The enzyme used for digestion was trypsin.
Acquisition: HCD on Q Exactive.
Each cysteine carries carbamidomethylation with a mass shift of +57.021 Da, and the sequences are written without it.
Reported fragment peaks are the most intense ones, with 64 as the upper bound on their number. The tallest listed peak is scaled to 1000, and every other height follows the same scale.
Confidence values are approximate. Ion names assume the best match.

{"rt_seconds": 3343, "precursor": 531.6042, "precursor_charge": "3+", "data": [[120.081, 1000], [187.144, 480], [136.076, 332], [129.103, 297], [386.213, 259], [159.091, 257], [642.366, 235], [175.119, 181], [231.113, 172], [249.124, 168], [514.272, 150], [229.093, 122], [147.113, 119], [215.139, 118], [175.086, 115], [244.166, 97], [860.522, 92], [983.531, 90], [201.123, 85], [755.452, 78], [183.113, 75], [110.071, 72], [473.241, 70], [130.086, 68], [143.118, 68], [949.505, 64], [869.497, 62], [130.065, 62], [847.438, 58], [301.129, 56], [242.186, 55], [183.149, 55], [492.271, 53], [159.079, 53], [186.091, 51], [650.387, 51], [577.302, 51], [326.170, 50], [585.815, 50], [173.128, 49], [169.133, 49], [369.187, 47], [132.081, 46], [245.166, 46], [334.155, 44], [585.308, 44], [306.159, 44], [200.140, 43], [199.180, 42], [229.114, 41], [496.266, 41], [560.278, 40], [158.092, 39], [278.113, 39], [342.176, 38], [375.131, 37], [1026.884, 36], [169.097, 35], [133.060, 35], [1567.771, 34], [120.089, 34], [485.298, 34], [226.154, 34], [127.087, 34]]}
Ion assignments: imm F (120.081); y3 (386.213); imm W (159.091); y5 (642.366); y1 (175.119); a2 (249.124); y4 (514.272); int(NN) (229.093); y8 (983.531); y6 (755.452); y7 (869.497); int(WN) (301.129); int(IK) (242.186); y8++ (492.271); y9++ M+1 (585.815); y3-NH3 (369.187); int(FW) (334.155); y9++ (585.308); int(FW-CO) (306.159); y1-NH3 (158.092); int(NNI) (342.176)
Candidates, best first: {"EFFWNNIKQPNR": "high"}
Modified residues: none
Chemical formula: C74H105N21O19
Precursor mass error: +0.8 ppm
Matched intensity: 47%
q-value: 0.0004
Residues the ladder does not order: E1-F3, P10-N11